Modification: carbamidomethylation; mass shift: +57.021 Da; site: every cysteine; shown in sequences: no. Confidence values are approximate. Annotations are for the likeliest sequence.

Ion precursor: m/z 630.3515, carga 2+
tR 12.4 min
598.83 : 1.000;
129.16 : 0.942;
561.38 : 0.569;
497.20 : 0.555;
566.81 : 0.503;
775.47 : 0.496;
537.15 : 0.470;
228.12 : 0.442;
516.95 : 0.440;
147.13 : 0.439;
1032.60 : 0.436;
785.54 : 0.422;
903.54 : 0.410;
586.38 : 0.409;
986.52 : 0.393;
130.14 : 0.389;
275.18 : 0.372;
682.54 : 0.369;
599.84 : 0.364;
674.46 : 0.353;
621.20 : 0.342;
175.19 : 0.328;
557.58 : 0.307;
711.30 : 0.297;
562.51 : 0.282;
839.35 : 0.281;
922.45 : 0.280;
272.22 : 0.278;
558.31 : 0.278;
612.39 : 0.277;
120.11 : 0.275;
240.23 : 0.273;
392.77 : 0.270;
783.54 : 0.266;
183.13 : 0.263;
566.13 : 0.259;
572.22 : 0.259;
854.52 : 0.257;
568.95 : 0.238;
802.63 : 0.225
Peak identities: 147.13 y(1) +K, 275.18 y(2) +K, 561.38 y(5) +GTQ, 674.46 y(6) +I, 802.63 y(7) +Q, 903.54 y(8) +T, 1032.60 y(9) +E, 516.95 y(9)²⁺, 228.12 b(2) +LN, 586.38 b(5) +ETQ, 129.16 y(1)-H2O, 272.22 y(5)-H2O²⁺, 392.77 y(7)-H2O²⁺, 839.35 b(8)-H2O, 558.31 a(5), 621.20 p-H2O²⁺, 562.51 y(5) M+1
Proposed peptide: LNETQIGTQKK (prob. 99%)
Calculated monoisotopic mass: 1258.6881 Da
Mass error: +0.3 ppm
Intensity explained: 44%
Bonds covered: 7 of 10
Protein: Periplasmic chaperone PpiD (ppiD, P57550)
Protein positions: 355-365
Order not shown by the fragments: L1-N2, G7-Q9

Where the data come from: The specimen is from Buchnera aphidicola str. APS (Acyrthosiphon pisum). Digestion enzyme: trypsin. MS used: Orbitrap Fusion. Fragments were measured at unit resolution, so match them within 0.5 m/z.